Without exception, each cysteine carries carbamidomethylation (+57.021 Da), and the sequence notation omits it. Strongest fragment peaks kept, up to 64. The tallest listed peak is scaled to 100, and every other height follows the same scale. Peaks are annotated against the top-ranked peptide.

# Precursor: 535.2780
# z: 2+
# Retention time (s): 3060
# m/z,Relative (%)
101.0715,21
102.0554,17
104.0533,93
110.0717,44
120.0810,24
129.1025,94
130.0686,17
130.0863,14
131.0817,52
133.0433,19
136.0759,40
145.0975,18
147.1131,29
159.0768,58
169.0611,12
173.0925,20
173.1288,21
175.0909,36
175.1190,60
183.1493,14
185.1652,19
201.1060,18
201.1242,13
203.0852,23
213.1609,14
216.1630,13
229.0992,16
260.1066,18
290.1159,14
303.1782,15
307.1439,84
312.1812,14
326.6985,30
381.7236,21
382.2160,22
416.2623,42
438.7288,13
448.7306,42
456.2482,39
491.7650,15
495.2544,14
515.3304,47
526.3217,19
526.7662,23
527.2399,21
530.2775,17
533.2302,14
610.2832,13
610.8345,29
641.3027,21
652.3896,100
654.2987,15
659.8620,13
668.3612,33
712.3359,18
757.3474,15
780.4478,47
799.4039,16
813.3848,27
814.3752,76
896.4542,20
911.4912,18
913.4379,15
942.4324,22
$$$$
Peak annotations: imm(Q) 101.0715, imm(M) 104.0533, imm(H) 110.0717, a2+ 131.0817, b2+ 159.0768, y1+ 175.1190, b3+ 290.1159, y2+ 303.1782, y5++ 326.6985, y6-NH3++ 382.2160, y3+ 416.2623, y7++ 456.2482, y8++ 491.7650, y4+ 515.3304, precursor-NH3++ 526.7662, y5+ 652.3896, b6+ 654.2987, y6+ 780.4478, y7+ 911.4912
Ranking:
#1 SAMQHVLQR, probability 90%
Formula: C44H76N16O13S; Monoisotopic mass: 1068.5498 Da; Share of listed intensity explained: 41%; From protein: Pyridoxal kinase (Pdxk, Q8K183); Protein positions: 261-269; Organism: Mus musculus

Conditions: Sample source (organism): Mus musculus. The enzyme used for digestion was trypsin. Fragmentation by HCD; spectra measured on Q Exactive HF-X.